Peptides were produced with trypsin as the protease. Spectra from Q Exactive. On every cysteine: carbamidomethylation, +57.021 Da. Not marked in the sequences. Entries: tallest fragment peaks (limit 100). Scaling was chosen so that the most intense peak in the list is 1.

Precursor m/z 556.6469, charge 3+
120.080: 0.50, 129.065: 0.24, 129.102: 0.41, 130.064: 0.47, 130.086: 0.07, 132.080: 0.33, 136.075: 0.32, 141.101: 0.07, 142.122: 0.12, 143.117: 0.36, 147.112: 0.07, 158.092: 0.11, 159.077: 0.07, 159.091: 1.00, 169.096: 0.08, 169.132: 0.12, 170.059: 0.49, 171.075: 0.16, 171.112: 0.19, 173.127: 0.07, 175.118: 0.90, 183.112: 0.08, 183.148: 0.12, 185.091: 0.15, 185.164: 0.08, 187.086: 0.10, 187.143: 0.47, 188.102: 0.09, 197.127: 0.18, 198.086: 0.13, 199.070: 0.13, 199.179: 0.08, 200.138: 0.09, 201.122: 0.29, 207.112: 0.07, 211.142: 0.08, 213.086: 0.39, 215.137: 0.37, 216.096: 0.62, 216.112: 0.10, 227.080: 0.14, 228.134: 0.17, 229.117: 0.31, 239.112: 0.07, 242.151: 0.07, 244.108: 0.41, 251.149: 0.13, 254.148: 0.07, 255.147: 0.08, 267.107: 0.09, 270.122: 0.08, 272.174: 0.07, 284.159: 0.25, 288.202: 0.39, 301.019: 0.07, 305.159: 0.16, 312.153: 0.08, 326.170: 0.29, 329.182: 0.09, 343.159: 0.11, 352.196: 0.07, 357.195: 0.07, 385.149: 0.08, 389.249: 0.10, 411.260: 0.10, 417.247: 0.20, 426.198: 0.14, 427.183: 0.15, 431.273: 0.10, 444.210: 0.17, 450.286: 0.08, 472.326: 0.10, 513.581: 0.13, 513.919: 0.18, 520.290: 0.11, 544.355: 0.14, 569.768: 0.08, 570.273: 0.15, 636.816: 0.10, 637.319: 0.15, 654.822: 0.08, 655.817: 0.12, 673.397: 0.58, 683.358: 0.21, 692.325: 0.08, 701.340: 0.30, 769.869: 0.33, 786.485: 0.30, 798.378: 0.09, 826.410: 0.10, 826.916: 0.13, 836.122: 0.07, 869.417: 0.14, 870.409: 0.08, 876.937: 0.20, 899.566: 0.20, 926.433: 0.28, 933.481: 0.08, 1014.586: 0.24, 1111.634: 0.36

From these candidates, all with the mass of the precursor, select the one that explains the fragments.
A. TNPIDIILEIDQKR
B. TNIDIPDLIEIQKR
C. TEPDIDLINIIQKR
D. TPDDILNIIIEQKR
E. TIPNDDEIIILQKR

B; TNIDIPDLIEIQKR. The b and y ion matches total 4 for A, 12 for B, 3 for C, 6 for D and 4 for E.

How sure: firm
Explained peaks: 158.092 -> y1-NH3 | 175.118 -> y1 | 188.102 -> a2 | 198.086 -> b2-H2O | 199.070 -> b2-NH3 | 216.096 -> b2 | 312.153 -> b3-NH3 | 326.170 -> internal DIP | 329.182 -> b3 | 343.159 -> internal NID | 426.198 -> b4-H2O | 427.183 -> b4-NH3 | 431.273 -> y3 | 444.210 -> b4 | 450.286 -> y7 2+ | 544.355 -> y4 | 637.319 -> b6-NH3 | 673.397 -> y5 | 786.485 -> y6 | 899.566 -> y7 | 1014.586 -> y8 | 1111.634 -> y9